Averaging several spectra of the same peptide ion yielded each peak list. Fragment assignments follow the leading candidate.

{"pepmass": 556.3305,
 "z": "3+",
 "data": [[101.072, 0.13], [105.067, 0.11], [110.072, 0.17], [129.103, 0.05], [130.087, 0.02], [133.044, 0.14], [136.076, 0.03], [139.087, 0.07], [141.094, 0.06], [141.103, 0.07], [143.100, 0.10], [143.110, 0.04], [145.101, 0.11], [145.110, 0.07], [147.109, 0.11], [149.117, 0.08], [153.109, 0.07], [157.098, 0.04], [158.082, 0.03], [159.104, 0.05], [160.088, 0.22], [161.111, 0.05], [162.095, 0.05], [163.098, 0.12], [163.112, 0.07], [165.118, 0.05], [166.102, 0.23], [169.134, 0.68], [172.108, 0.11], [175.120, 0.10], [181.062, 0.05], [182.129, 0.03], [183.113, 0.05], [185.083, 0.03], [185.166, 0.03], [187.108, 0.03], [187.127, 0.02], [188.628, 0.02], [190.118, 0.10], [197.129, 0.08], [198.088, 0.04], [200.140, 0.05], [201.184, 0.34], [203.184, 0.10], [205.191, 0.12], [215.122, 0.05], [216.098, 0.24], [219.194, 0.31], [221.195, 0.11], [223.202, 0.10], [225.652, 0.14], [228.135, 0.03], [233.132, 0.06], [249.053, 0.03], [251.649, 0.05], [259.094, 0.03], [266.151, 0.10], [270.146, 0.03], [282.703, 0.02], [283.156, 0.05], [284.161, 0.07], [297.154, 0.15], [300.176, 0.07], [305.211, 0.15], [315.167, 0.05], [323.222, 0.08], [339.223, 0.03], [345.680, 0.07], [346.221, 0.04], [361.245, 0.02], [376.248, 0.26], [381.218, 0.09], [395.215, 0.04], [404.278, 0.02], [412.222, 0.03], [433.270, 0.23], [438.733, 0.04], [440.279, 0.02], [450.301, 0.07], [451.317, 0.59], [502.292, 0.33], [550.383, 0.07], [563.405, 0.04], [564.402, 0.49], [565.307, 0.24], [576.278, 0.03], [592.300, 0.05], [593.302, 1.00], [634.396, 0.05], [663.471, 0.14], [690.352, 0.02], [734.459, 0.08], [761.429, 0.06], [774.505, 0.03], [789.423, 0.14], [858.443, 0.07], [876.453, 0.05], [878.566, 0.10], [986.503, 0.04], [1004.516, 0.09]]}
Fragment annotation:
451.317 y1 +K(+304.21)
564.402 y2 +L
282.703 y2++
663.471 y3 +V
878.566 y5 +SQ
376.248 b1 +(+304.21)-A
433.270 b2 +G
593.302 b3 +C(+57.02)
690.352 b4 +P
789.423 b5 +V
876.453 b6 +S
1004.516 b7 +Q
774.505 y4-NH3
858.443 b6-H2O
986.503 b7-H2O
565.307 a3
761.429 a5
266.151 int. PVS-H2O
284.161 int. PVS
297.154 int. VSQ-H2O
315.167 int. VSQ
412.222 int. PVSQ
101.072 imm Q
133.044 imm C(cam)
305.211 cleaved tag
First choice: (+304.21)-AGC(+57.02)PVSQVLK(+304.21) [99%]
Mods: an iTRAQ 8-plex tag on the N-terminus, carbamidomethylation on C3 and an iTRAQ 8-plex tag on K10; Intensity explained: 40%; Taxon: Escherichia coli; Residues whose order the peaks leave open: none

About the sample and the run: The sample was sourced from Escherichia coli. Fragmentation used: HCD.